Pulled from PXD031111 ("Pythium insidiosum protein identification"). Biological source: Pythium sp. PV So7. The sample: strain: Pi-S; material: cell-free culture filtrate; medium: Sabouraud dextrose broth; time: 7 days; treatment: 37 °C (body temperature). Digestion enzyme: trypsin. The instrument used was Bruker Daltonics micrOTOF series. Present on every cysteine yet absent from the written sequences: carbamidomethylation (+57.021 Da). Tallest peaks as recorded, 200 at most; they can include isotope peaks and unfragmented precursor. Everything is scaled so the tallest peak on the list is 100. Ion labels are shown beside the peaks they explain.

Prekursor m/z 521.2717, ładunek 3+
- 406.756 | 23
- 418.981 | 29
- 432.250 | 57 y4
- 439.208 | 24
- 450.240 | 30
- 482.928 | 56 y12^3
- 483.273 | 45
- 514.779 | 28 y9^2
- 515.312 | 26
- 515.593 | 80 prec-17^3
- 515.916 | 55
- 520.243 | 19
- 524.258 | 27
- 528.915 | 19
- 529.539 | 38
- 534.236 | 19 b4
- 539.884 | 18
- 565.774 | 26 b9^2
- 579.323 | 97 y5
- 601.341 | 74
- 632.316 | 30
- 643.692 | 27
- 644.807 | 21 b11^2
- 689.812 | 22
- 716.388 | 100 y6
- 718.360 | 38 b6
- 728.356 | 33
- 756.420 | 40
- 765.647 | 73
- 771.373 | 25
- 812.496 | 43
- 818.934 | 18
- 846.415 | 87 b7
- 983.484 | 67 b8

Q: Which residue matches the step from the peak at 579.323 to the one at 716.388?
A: For a gap of 137.065, the match is histidine (H), with residue mass 137.059.

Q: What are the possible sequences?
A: DFRDIAQHFSAVR (prob. 0.99)